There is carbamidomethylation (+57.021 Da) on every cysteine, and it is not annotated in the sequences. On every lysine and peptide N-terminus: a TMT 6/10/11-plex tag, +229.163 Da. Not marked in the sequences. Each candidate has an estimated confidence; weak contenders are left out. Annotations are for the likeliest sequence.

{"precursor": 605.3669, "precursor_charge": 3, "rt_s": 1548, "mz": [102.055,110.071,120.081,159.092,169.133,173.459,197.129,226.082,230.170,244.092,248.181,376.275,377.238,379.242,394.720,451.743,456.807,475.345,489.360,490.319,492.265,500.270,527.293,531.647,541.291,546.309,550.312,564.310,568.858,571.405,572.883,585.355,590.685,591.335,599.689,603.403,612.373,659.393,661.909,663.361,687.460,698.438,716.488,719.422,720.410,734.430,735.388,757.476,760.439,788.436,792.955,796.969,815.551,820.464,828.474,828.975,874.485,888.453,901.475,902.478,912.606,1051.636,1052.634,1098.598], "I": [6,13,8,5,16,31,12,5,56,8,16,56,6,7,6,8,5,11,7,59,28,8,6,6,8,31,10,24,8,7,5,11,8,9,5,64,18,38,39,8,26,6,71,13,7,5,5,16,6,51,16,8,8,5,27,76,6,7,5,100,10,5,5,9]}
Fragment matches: y1 376.28 | y2 490.32 | y3 603.40 | y4 716.49 | y5 815.55 | y6 912.61 | y6^2 456.81 | b4 546.31 | b5 659.39 | b6 788.44 | b7 902.48 | b9 1098.60 | a6 760.44 | a7 874.49 | prec-NH3^3 599.69 | internal-PV-CO 169.13 | internal-PV 197.13 | internal-EN-H2O 226.08 | internal-EN 244.09 | E immonium 102.06 | cleaved tag 230.17
Call: SGTALENPVLLNK [99%]
Mods: only the fixed ones
Precursor mass error: +4.1 ppm
Matched intensity: 53%
Backbone bonds with an ion: 9 of 12
Organism: Homo sapiens
Measured neutral mass: 1813.079 Da
Order not fixed by the main ion series: S1-A4

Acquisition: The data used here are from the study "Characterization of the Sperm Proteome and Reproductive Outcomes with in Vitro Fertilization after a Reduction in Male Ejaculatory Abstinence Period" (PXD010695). Species of origin: Homo sapiens. Sample conditions: material: sperm from semen; clinical group: normal. Enzyme used for proteolysis: trypsin. Instrument: Orbitrap Fusion (fragmentation by HCD).